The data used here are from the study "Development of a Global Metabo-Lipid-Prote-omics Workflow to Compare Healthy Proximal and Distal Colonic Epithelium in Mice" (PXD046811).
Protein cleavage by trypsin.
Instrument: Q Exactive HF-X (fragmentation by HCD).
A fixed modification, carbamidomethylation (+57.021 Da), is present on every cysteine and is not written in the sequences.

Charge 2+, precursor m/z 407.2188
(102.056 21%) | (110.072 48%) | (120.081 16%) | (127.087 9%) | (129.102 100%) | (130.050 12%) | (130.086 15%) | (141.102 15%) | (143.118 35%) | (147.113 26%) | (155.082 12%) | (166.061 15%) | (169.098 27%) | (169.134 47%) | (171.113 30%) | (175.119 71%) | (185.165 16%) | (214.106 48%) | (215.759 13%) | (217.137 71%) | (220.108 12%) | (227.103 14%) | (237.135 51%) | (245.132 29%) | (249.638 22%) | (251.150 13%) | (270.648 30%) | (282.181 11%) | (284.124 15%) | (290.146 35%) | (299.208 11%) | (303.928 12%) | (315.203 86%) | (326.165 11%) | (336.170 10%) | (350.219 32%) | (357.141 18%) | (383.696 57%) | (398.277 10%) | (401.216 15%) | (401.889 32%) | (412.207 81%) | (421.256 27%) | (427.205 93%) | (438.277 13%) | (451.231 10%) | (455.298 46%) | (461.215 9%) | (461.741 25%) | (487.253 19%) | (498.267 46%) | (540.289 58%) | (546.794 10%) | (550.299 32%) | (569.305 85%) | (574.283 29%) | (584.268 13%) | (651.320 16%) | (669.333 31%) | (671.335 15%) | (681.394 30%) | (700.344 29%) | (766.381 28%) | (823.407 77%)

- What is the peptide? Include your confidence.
  IMAPPER
Posterior probability: 99%
Other possibilities: none found

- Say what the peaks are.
  175.119 y1, 401.216 y3, 498.267 y4, 249.638 y4++, 569.305 y5, 700.344 y6, 245.132 b2, 217.137 a2, 102.056 E immonium
Probably mixed in: KGLVGPELHDR, charge 3, m/z 407.56; its peaks: 290.146 y2, 299.208 b3, 398.277 b4, 427.205 y3, 455.298 b5, 540.289 y4, 669.333 y5, 681.394 b7, 766.381 y6, 823.407 y7